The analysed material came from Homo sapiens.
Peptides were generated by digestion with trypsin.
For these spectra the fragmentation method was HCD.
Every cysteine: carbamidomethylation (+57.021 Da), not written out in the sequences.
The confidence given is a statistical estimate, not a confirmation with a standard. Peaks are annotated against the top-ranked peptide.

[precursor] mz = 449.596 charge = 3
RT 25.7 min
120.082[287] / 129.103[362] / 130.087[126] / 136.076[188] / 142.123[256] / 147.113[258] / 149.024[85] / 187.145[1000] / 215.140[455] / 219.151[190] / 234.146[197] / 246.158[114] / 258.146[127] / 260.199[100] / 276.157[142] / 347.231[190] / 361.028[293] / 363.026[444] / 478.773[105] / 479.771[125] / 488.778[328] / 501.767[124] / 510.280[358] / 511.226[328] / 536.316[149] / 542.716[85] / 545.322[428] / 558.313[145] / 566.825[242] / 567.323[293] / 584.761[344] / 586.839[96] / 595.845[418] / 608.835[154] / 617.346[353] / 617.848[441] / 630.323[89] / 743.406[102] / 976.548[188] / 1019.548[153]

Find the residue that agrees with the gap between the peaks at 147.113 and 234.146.
Delta = 87.033; match: serine (S) (residue mass 87.032).

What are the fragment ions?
{"a2": 187.145, "b2": 215.140, "y11^2+ M+1": 617.848, "y1-18": 129.103, "y9^2+": 510.280, "y11^2+": 617.346, "y10^2+ M+1": 567.323, "y1": 147.113, "y10^2+": 566.825, "y2": 234.146, "y3": 347.231, "y11-17^2+": 608.835, "y9": 1019.548, "y10-17^2+": 558.313, "y1-17": 130.087, "y9-17^2+": 501.767}

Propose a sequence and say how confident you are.
ITITN[+0.9840]DKGRLSK - very high, 99%

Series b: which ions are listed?
b2.

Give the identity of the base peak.
Ion: a2. m/z: 187.145. Corresponds to the first 2 residues (IT), charge 1+, minus CO.

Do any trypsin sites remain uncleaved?
No cut occurred after K7 and R9, so the count is 2.